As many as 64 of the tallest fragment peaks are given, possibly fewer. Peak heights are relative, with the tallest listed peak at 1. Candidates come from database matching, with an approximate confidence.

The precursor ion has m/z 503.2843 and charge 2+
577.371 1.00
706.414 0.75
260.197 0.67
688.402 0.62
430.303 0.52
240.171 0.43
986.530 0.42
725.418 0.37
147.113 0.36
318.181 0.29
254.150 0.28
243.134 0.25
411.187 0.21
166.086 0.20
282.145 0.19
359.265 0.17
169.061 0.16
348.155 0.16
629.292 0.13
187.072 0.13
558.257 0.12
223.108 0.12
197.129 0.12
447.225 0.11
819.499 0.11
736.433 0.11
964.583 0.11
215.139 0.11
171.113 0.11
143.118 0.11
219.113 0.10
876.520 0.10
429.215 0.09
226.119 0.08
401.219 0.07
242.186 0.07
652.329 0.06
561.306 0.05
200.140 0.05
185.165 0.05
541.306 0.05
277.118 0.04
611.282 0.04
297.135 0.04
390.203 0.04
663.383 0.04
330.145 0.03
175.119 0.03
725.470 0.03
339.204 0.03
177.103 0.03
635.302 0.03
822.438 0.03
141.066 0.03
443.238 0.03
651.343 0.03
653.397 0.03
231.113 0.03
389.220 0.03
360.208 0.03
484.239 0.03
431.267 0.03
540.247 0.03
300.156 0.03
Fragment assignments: 147.11 -> y1 +K, 260.20 -> y2 +I, 359.27 -> y3 +V, 430.30 -> y4 +A, 577.37 -> y5 +F, 706.41 -> y6 +E, 819.50 -> y7 +L, 876.52 -> y8 +G, 187.07 -> b2 +EG, 300.16 -> b3 +L, 242.19 -> y2-H2O, 688.40 -> y6-H2O, 169.06 -> b2-H2O, 282.15 -> b3-H2O, 411.19 -> b4-H2O, 558.26 -> b5-H2O, 629.29 -> b6-H2O, 143.12 -> internal GL-CO, 171.11 -> internal GL, 215.14 -> internal LE-CO, 219.11 -> internal FA, 243.13 -> internal LE, 277.12 -> internal EF, 318.18 -> internal FAV, 330.15 -> internal EFA-H2O, 348.16 -> internal EFA, 390.20 -> internal LEF, 431.27 -> internal FAVI, 447.23 -> internal GLEF
Peptide call: EGLEFAVIK
Posterior probability: 99%
Elemental formula: C47H76N10O14
Monoisotopic mass: 1004.5542 Da
Matched intensity: 68%
From protein: Pseudouridylate synthase 1 homolog (Pus1, Q9WU56)
Neutral mass: 1004.554 Da
Residues whose order the peaks leave open: none

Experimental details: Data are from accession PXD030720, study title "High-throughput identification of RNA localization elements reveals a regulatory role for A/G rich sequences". This sample is of Mus musculus origin. Sample conditions: material: RNA pull-down eluate from differentiated neuronal cell lysate; extract: desthiobiotinylated RNA affinity purification. Proteolytic enzyme: trypsin. Instrument = Q Exactive HF. The software merged each recognised isotope cluster into one peak at charge 1.